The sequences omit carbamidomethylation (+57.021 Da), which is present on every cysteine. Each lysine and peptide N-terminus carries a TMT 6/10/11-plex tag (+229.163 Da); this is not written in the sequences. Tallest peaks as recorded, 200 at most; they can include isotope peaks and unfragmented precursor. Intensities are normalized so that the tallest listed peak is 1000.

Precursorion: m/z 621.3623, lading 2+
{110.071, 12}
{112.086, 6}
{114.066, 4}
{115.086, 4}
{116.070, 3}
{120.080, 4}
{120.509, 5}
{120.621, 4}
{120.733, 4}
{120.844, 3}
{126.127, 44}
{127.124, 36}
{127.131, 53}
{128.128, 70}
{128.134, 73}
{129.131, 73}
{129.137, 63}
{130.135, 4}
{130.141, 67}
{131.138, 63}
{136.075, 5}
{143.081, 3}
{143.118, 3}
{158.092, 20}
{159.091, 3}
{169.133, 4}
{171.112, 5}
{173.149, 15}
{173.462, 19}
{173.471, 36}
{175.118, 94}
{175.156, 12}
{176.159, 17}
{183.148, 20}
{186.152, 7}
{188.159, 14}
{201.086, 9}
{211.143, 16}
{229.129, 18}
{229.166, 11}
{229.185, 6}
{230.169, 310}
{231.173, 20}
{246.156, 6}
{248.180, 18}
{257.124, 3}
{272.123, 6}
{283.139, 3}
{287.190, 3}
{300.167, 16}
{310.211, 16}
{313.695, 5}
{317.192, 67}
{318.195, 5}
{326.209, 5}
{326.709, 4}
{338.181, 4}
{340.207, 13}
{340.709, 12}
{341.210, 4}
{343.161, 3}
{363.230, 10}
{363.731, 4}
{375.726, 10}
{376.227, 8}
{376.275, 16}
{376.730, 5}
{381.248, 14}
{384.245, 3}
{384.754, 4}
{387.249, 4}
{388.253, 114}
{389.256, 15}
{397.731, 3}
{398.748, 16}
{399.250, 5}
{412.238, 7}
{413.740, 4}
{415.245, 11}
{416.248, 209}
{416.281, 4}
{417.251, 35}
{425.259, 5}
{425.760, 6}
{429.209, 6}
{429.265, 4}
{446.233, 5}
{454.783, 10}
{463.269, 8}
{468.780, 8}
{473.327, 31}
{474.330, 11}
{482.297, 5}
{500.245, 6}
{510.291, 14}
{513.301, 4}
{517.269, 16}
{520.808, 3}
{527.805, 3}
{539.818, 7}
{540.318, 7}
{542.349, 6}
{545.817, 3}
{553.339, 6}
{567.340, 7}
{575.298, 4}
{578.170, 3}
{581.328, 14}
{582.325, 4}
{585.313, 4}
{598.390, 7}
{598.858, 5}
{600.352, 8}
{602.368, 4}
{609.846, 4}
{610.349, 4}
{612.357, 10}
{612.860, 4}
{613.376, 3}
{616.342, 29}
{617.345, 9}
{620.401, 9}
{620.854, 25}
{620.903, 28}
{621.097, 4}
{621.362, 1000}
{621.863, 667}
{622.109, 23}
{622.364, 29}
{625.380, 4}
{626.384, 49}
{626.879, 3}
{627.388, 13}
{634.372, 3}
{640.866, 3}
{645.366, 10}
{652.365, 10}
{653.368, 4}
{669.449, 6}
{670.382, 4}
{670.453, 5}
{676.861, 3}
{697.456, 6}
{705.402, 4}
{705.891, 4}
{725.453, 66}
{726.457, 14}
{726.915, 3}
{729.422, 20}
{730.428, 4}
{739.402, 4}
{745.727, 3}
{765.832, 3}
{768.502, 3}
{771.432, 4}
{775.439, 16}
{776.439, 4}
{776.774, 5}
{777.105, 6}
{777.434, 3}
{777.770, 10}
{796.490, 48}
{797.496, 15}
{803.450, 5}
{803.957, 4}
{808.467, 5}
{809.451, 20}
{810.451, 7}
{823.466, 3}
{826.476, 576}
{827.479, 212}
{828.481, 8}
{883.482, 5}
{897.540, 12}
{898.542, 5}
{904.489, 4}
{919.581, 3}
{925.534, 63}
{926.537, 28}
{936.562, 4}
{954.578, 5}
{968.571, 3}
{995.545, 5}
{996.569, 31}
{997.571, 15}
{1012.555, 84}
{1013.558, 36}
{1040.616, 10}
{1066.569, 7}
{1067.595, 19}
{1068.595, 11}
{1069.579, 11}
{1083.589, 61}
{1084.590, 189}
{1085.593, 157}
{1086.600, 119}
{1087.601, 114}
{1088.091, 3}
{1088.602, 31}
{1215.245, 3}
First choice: WPIVAEAAR
Estimated probability: 0.99
Not ruled out: none
Molecular formula: C55[13C]4H93N14[15N]O14; Calculated mass: 1240.7131 Da; Error: -2.5 ppm; Share of listed intensity explained: 74%; Cleavages seen: 8 of 8; Protein: Probable alpha/beta-glucosidase agdC (CTHT_0050770, G0SD45); Taxon: Chaetomium thermophilum; Measured neutral mass: 1240.710 Da; Order taken from the database: none
Fragment annotation: 112.09 (Imm-R-NH3), 115.09 (internal-AA-CO), 126.13 (tag reporter), 127.12 (tag reporter), 127.13 (tag reporter), 128.13 (tag reporter), 128.13 (tag reporter), 129.13 (tag reporter), 129.14 (tag reporter), 130.14 (tag reporter), 130.14 (tag reporter), 131.14 (tag reporter), 143.08 (internal-AA), 143.12 (internal-VA-CO), 158.09 (y1-NH3), 159.09 (Imm-W), 171.11 (internal-VA), 175.12 (y1), 183.15 (internal-PI-CO), 201.09 (internal-AE), 211.14 (internal-PI), 229.13 (y2-NH3), 230.17 (intact tag), 231.17 (intact tag 13C), 246.16 (y2), 272.12 (internal-AEA), 300.17 (y3-NH3), 310.21 (internal-PIV), 317.19 (y3), 318.20 (y3 13C), 343.16 (internal-AEAA), 381.25 (internal-PIVA), 388.25 (a1), 389.26 (a1 13C), 413.74 (y8++), 416.25 (b1), 417.25 (b1 13C), 429.21 (y4-NH3), 446.23 (y4), 500.25 (y5-NH3), 510.29 (internal-PIVAE), 513.30 (b2), 517.27 (y5), 581.33 (internal-PIVAEA), 598.39 (a3), 612.36 (parent-H2O++), 612.86 (parent-H2O++ 13C), 616.34 (y6), 617.35 (y6 13C), 621.36 (parent++), 621.86 (parent++ 13C), 622.36 (parent++ 13C2), 626.38 (b3), 627.39 (b3 13C), 697.46 (a4), 725.45 (b4), 726.46 (b4 13C), 729.42 (y7), 730.43 (y7 13C), 796.49 (b5), 797.50 (b5 13C), 808.47 (y8-H2O), 809.45 (y8-NH3), 810.45 (y8-NH3 13C), 826.48 (y8), 827.48 (y8 13C), 828.48 (y8 13C2), 897.54 (a6), 898.54 (a6 13C), 925.53 (b6), 926.54 (b6 13C), 968.57 (a7), 996.57 (b7), 997.57 (b7 13C)

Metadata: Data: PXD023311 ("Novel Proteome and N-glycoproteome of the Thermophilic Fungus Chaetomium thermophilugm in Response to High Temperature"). The specimen is from Thermochaetoides thermophila. Sample conditions: strain: CGMCC 3.17990; material: mycelium; medium: CCM medium; time: 3 days growth; temperature: 30, 50 and 55 °C mixed in one TMT set; fraction: 17. The digestion used trypsin. MS2 spectra: HCD, acquired on Q Exactive Plus.